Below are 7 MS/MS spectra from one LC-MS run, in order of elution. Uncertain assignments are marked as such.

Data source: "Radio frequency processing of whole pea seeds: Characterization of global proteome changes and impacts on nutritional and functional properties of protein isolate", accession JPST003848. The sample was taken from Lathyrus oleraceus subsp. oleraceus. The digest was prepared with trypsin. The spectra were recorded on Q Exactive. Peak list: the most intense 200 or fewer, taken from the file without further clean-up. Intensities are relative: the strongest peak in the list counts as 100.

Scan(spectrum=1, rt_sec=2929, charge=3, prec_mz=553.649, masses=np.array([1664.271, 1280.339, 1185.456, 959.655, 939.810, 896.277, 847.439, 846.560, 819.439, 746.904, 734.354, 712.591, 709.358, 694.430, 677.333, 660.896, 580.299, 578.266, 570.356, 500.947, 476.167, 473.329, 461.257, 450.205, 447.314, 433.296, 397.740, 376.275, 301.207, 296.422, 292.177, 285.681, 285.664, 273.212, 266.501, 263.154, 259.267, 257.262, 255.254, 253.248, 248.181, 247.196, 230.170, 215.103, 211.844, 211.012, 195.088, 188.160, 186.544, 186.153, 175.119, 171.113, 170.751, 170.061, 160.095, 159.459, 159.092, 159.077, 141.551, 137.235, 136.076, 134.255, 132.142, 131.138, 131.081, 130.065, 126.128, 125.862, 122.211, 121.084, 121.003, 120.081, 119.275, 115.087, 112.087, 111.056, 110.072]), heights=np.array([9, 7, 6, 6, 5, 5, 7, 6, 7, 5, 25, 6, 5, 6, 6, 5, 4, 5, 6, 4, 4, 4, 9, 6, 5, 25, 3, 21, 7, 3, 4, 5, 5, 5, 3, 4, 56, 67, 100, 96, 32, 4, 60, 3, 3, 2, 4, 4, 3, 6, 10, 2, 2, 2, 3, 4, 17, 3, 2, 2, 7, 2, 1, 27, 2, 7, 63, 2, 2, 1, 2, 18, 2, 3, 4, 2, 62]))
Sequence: [+229.1629]-AC[+45.9877]INGLQIHGK[+229.1629] via the M+1 peak
Conf.: good, 90%
Alternative assignments: none
Protein match: Auxin transport protein BIG (KIW84_036161, A0A9D4Y3L3); Measured neutral mass: 1657.925 Da (M+1 peak)
Fragment annotation: 126.128 is reporter, 110.072 is immonium H, 230.170 is tag ion, 131.138 is reporter, 433.296 is y2, 734.354 is b5, 376.275 is y1, 819.439 is a6, 847.439 is b6, 301.207 is b1, 570.356 is y3, 450.205 is b2, 677.333 is b4, 273.212 is a1, 285.681 is y3++, 397.740 is y5-NH3++, 132.142 is reporter M+1

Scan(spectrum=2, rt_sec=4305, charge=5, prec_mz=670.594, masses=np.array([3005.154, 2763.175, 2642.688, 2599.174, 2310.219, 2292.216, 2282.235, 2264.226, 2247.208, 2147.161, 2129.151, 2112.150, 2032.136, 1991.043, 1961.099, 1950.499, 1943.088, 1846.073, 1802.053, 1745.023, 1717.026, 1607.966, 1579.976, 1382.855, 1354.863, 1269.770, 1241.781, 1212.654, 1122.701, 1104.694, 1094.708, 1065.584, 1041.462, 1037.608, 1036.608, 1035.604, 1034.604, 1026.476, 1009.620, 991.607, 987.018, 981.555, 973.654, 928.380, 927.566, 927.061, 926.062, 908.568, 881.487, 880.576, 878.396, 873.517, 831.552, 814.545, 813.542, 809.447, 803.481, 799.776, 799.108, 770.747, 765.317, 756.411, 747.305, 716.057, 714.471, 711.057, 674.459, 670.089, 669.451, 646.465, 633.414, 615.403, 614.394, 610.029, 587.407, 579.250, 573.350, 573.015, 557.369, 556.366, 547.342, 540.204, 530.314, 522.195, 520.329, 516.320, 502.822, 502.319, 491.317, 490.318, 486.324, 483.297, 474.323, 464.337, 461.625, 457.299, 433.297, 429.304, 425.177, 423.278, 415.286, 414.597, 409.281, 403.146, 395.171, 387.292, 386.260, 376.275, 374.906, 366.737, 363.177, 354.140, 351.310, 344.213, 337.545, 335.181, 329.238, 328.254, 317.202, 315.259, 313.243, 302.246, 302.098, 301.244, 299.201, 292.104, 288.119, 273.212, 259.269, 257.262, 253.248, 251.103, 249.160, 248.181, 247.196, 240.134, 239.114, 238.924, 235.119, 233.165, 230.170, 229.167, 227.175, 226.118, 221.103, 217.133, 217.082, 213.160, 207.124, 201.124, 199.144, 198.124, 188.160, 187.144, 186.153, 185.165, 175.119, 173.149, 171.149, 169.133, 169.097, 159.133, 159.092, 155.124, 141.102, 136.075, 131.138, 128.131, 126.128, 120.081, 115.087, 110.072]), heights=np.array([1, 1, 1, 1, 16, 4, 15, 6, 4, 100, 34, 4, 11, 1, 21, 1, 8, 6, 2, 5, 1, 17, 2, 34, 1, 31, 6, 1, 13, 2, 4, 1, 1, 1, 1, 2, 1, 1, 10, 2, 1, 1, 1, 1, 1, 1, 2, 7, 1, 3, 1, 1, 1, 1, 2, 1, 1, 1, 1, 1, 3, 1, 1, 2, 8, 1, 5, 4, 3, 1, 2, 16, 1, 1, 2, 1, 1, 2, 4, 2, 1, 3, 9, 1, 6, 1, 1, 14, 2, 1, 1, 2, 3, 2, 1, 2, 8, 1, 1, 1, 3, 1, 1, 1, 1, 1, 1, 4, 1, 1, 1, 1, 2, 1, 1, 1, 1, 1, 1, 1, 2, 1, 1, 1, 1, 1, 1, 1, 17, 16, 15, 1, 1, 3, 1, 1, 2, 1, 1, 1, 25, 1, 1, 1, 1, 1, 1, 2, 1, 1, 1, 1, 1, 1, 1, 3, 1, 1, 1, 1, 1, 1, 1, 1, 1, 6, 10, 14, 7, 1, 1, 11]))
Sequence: no peptide assigned
Measured neutral mass: 3347.934 Da

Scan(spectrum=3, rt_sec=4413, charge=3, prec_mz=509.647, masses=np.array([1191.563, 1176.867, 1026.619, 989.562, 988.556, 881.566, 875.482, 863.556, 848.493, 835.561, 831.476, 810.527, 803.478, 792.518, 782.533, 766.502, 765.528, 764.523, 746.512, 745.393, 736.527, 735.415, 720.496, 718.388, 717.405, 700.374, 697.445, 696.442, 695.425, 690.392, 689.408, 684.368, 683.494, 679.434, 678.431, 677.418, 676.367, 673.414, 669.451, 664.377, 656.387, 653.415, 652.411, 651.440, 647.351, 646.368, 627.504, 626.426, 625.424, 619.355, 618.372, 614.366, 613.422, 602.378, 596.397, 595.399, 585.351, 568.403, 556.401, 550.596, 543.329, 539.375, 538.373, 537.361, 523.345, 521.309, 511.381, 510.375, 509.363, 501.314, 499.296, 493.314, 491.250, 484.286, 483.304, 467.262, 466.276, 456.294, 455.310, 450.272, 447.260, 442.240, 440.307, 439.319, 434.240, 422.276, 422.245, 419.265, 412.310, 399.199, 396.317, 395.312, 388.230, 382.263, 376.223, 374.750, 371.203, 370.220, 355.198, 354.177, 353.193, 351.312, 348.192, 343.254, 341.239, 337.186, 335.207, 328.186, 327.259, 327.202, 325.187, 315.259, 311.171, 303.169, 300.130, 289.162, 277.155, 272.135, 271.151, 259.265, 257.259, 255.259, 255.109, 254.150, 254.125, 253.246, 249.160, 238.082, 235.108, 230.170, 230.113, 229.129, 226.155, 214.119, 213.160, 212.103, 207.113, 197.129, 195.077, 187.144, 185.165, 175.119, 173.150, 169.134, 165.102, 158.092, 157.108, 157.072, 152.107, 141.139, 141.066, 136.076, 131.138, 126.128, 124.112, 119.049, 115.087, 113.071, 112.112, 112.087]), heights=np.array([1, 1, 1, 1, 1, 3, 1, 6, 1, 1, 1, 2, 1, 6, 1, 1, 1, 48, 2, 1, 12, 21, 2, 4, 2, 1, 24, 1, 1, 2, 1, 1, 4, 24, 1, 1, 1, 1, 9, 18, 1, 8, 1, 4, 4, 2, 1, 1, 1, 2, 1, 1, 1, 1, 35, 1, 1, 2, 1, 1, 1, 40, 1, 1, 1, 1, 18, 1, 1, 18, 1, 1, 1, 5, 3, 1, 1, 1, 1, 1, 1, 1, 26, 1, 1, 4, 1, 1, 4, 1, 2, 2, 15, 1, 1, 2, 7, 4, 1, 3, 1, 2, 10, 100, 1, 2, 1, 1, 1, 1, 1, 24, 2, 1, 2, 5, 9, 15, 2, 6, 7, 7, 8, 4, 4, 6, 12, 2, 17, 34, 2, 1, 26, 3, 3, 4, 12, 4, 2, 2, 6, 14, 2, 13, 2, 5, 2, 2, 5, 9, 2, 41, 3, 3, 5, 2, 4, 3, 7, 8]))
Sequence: no reliable match
Measured neutral mass: 1525.919 Da

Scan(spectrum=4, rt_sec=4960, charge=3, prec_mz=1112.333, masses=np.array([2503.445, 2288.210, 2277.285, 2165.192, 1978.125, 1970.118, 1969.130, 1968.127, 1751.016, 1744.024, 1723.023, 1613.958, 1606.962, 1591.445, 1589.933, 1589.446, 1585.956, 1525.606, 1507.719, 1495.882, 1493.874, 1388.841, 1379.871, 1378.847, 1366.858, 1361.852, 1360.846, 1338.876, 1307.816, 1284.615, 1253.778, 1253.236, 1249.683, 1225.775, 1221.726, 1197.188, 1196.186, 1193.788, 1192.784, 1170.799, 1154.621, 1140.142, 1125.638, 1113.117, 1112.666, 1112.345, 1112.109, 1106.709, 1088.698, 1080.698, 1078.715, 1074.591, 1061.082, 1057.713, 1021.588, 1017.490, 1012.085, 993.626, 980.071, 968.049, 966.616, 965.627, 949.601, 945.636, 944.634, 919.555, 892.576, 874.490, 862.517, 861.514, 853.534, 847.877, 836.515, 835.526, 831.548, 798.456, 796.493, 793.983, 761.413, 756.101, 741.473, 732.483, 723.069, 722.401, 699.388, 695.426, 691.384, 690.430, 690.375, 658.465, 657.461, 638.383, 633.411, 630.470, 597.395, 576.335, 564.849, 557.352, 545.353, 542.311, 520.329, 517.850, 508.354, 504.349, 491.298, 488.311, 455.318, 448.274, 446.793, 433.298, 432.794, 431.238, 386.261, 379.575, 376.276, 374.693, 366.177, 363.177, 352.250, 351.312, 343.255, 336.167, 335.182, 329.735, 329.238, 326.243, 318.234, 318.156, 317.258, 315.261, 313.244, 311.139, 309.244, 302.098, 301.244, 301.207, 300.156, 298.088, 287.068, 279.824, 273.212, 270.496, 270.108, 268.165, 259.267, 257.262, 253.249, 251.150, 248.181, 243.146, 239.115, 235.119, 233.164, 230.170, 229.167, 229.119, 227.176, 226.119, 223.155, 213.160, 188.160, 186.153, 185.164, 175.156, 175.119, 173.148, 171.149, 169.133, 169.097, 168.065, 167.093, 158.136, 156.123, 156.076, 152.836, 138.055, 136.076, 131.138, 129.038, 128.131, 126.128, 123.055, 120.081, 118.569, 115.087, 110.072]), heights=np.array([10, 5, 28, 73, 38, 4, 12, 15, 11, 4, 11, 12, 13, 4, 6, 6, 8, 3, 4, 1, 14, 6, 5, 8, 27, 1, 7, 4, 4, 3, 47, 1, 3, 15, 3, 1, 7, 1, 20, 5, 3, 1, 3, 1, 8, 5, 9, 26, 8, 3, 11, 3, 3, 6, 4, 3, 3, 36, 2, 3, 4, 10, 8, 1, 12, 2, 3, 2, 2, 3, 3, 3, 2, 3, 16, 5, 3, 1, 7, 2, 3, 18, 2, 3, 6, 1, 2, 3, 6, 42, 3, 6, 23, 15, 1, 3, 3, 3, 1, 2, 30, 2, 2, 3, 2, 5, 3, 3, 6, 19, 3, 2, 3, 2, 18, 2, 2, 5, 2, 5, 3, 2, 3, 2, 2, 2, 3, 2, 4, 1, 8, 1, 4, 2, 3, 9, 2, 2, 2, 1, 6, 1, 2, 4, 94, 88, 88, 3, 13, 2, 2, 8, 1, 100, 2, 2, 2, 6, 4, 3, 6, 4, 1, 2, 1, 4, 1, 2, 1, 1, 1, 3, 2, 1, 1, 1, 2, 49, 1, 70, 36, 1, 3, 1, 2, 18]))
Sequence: (+229.16)-AK(+229.16)PHTIFLPQHIDADLILVVLSGK(+229.16) + a sodium ion in place of a proton (+21.982 Da) (site open)
Conf.: good, 90%
Alternative assignments: none
Measured neutral mass: 3333.977 Da
Fragment annotation: 230.170 is tag ion, 2165.192 is b15, 128.131 is reporter, 131.138 is reporter, 1253.778 is b7, 658.465 is b2, 993.626 is b5, 126.128 is reporter, 520.329 is y3, 1366.858 is b8, 1106.709 is b6, 633.411 is y4, 433.298 is y2, 732.483 is y5, 110.072 is immonium H, 376.276 is y1, 831.548 is y6, 1225.775 is a7, 630.470 is a2, 1493.874 is y12, 1606.962 is y13, 944.634 is y7, 1078.715 is a6, 965.627 is a5, 301.207 is b1, 1088.698 is b6-H2O, 235.119 is int. PH, 1378.847 is y11, 1360.846 is y11-H2O, 1196.186 is b17++, 226.119 is int. PQ, 446.793 is b4++, 1057.713 is y8, 273.212 is a1, 1170.799 is y9, 363.177 is int. PQH, 488.311 is b5-H2O++, 1744.024 is y14, 223.155 is int. HI-CO, 1307.816 is y10, 455.318 is int. K(+229.16)P, 1074.591 is b15-NH3++, 213.160 is int. LV, 892.576 is b4, 251.150 is int. HI, 120.081 is immonium F, 796.493 is b10++, 227.176 is int. LI, 366.177 is int. HID, 318.156 is int. PHT-H2O, 329.735 is b2++, 229.119 is int. ID, 336.167 is int. PHT, 300.156 is int. IDA, 239.115 is int. HT, 326.243 is int. ILV, 185.164 is int. LV-CO, 945.636 is y7 M+1, 1361.852 is y11-H2O M+1

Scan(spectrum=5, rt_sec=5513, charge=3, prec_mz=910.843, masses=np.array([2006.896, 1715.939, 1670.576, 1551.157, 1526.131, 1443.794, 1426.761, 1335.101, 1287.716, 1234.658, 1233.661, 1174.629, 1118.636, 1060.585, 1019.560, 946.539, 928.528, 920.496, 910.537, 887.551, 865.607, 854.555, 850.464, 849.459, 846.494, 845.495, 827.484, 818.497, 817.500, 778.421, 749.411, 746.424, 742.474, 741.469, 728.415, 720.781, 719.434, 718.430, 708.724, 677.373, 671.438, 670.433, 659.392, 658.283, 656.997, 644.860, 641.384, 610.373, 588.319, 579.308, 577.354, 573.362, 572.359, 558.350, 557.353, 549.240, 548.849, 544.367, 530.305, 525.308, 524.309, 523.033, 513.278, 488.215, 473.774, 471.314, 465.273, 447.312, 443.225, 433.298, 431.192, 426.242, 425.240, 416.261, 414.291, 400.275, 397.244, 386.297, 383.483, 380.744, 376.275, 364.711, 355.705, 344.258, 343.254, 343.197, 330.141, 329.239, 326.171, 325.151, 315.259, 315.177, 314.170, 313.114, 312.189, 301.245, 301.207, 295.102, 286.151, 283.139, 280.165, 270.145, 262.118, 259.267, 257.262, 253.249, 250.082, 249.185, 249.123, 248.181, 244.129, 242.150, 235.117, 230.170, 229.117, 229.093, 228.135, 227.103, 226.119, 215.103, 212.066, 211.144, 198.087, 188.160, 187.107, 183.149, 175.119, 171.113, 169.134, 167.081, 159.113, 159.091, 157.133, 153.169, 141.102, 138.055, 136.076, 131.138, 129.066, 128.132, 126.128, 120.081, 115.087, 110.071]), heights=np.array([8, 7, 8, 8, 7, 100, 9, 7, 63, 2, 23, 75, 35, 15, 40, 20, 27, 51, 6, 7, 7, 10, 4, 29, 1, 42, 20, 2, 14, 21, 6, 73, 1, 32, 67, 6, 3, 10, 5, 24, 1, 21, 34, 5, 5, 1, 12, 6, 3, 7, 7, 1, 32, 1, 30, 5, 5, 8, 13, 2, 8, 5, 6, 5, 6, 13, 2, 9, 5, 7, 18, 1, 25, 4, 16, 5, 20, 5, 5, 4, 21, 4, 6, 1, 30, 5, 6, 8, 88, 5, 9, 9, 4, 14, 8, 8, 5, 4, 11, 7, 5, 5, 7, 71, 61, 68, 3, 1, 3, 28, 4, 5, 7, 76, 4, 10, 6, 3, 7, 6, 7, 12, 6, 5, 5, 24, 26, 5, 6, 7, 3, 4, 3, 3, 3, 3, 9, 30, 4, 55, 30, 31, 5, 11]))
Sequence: (+229.16)-LAGTSSVTNNLPLDVVAATFNLQR
Conf.: fair, 75%
Alternative assignments: anything else - speculative, 25%
Measured neutral mass: 2729.507 Da
Fragment annotation: 1443.794 is y13, 326.171 is int. PLD, 230.170 is tag ion, 1174.629 is b10, 746.424 is b6, 728.415 is b6-H2O, 1287.716 is b11, 128.132 is reporter, 920.496 is y8, 845.495 is b7, 1019.560 is y9, 1118.636 is y10, 659.392 is b5, 572.359 is b4, 120.081 is immonium F, 131.138 is reporter, 126.128 is reporter, 343.254 is b1, 849.459 is y7, 928.528 is b8-H2O, 175.119 is y1, 425.240 is int. PLDV, 677.373 is y5, 183.149 is int. LP-CO, 1233.661 is y11, 778.421 is y6, 946.539 is b8, 827.484 is b7-H2O, 414.291 is b2, 1060.585 is b9, 817.500 is a7, 530.305 is y4, 471.314 is b3, 211.144 is int. LP, 641.384 is b5-H2O, 286.151 is y2-NH3, 229.093 is int. NN, 718.430 is a6, 315.259 is a1, 1426.761 is y13-NH3, 544.367 is a4, 524.309 is int. PLDVV, 262.118 is int. FN, 226.119 is int. AAT-H2O, 513.278 is y4-NH3, 330.141 is int. TNN, 228.135 is int. NL, 215.103 is int. DV, 386.297 is a2, 171.113 is int. VA, 343.197 is int. VAAT, 443.225 is int. TNNL, 242.150 is int. LQ, 187.107 is int. SV, 314.170 is int. DVV, 416.261 is y3, 244.129 is int. AAT, 129.066 is int. AG, 229.117 is int. LD, 850.464 is y7 M+1, 719.434 is a6 M+1, 249.123 is int. TF, 159.113 is int. SV-CO, 525.308 is int. PLDVV M+1, 1234.658 is y11 M+1, 818.497 is a7 M+1, 846.494 is b7 M+1, 426.242 is int. PLDV M+1, 573.362 is b4 M+1, 344.258 is b1 M+1

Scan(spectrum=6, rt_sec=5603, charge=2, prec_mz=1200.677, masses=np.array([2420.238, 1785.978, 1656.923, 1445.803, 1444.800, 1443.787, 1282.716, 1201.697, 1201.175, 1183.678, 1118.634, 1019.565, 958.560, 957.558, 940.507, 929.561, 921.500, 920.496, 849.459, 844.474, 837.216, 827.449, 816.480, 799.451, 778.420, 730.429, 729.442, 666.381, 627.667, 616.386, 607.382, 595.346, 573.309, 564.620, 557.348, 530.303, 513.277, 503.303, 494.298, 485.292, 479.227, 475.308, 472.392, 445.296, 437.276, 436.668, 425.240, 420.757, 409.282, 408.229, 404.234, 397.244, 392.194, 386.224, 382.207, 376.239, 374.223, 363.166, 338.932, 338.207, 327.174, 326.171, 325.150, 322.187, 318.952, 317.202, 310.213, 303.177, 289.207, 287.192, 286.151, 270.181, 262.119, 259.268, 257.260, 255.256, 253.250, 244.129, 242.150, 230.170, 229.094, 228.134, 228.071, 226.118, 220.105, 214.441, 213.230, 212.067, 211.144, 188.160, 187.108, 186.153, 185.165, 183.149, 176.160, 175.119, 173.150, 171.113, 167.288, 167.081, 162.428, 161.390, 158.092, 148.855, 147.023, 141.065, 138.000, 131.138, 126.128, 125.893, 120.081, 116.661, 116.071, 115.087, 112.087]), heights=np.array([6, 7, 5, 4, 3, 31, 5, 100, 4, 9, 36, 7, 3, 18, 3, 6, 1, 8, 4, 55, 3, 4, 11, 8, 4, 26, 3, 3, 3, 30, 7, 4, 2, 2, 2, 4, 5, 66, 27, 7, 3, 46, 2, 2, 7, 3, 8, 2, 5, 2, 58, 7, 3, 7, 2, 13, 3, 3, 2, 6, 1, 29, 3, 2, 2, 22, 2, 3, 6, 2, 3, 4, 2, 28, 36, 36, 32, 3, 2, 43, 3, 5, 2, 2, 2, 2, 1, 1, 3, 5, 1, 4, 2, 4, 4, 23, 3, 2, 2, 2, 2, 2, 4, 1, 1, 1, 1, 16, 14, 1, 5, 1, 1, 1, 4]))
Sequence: (+229.16)-SSVINNLPLDVVAATFNLQR
Conf.: firm, 99%
Alternative assignments: none
Modified residues: a TMT 6/10/11-plex tag on the N-terminus; Calculated monoisotopic mass: 2399.3375 Da; Bond coverage: 15 of 19; Measured neutral mass: 2399.339 Da; Peptide ends: one end was not made by the enzyme
Fragment annotation: 503.303 is b3, 404.234 is b2, 844.474 is b6, 475.308 is a3, 230.170 is tag ion, 1118.634 is y10, 1443.787 is y13, 616.386 is b4, 326.171 is int. PLD, 730.429 is b5, 175.119 is y1, 317.202 is b1, 957.558 is b7, 131.138 is reporter, 126.128 is reporter, 376.239 is a2, 816.480 is a6, 425.240 is int. PLDV, 920.496 is y8, 485.292 is b3-H2O, 386.224 is b2-H2O, 1019.565 is y9, 929.561 is a7, 289.207 is a1, 513.277 is y4-NH3, 1282.716 is b10, 120.081 is immonium F, 228.134 is int. IN, 270.181 is int. VVA, 1445.803 is y13 M+2, 849.459 is y7, 595.346 is int. PLDVVA, 112.087 is immonium R-NH3, 158.092 is y1-NH3, 778.420 is y6, 827.449 is b6-NH3, 530.303 is y4, 183.149 is int. LP-CO, 286.151 is y2-NH3, 229.094 is int. NN, 303.177 is y2, 211.144 is int. LP, 958.560 is b7 M+1, 1444.800 is y13 M+1, 363.166 is int. TFN, 244.129 is int. AAT, 242.150 is int. LQ, 226.118 is int. AAT-H2O, 262.119 is int. FN, 171.113 is int. VA, 187.108 is int. SV, 921.500 is y8 M+1, 327.174 is int. PLD M+1

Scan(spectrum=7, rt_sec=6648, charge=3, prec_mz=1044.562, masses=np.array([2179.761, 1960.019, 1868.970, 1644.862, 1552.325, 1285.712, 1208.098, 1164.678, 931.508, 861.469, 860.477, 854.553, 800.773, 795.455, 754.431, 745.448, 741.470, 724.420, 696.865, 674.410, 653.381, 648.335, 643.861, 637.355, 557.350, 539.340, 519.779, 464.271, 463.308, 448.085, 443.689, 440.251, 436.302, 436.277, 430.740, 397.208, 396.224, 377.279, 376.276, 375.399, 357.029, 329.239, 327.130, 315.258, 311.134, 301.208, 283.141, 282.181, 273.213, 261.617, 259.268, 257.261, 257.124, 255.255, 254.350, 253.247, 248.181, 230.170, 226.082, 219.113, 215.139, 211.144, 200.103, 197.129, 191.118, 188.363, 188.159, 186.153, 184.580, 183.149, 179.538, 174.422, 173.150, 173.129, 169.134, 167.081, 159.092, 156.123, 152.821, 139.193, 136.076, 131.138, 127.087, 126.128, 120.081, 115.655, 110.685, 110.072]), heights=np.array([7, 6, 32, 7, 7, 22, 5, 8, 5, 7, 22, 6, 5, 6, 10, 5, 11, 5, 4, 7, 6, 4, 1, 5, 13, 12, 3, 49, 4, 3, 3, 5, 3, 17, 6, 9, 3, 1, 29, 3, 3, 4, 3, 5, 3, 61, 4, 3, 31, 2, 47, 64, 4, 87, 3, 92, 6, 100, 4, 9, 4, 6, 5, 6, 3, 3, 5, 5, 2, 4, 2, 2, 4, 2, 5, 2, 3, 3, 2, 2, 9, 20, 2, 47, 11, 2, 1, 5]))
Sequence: (+229.16)-AYPLADAQLTITIMDLVQQAANYK(+229.16) plus a sodium ion in place of a proton (+21.982 Da), site not determined
Conf.: good, 90%
Alternative assignments: none
Measured neutral mass: 3130.664 Da
Fragment annotation: 230.170 is tag ion, 301.208 is b1, 464.271 is b2, 126.128 is reporter, 1868.970 is b15, 273.213 is a1, 376.276 is y1, 860.477 is b6, 131.138 is reporter, 436.277 is a2, 539.340 is y2, 136.076 is immonium Y, 397.208 is int. PLAD, 1644.862 is y12, 674.410 is b4, 653.381 is y3, 795.455 is y5, 1960.019 is y15, 931.508 is b7, 724.420 is y4, 745.448 is b5, 257.124 is int. AAN, 282.181 is int. PLA, 377.279 is y1 M+1